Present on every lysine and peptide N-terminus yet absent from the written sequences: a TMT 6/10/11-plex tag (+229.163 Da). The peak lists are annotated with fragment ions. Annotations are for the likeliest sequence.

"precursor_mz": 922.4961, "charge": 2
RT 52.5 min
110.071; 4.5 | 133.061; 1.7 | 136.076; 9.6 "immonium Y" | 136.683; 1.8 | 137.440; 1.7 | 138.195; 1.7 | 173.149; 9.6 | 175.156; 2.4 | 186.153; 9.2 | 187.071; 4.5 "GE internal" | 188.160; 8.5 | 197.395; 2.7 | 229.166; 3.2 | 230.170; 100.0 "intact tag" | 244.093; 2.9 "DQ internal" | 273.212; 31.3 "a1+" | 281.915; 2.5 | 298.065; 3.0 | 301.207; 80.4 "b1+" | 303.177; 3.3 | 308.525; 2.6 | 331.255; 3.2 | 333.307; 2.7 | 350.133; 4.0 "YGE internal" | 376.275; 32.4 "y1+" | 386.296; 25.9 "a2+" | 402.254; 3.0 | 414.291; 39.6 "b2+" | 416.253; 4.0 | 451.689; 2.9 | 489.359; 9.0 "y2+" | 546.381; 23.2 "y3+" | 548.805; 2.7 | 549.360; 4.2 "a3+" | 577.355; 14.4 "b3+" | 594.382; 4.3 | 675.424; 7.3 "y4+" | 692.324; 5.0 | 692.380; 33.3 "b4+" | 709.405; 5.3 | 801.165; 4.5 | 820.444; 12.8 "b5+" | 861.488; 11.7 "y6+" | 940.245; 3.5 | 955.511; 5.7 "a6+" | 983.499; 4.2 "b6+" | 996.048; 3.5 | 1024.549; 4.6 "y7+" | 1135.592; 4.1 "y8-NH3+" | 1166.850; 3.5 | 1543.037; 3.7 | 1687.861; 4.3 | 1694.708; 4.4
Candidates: {"AIYDQYGEEGLK": "99%"}
PTMs: only the fixed ones
Molecular formula: C78[13C]8H132N16[15N]2O26
Calculated monoisotopic mass: 1842.9769 Da
Error: +0.4 ppm
Cleavages seen: 10 of 11
Residues whose order the peaks leave open: G7-E8

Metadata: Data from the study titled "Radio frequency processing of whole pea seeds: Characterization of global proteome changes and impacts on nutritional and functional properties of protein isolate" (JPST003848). The sample was taken from Lathyrus oleraceus subsp. oleraceus. Sample conditions: material: seed protein isolate. Proteolysis was carried out with trypsin. Fragmentation by HCD; spectra measured on Q Exactive.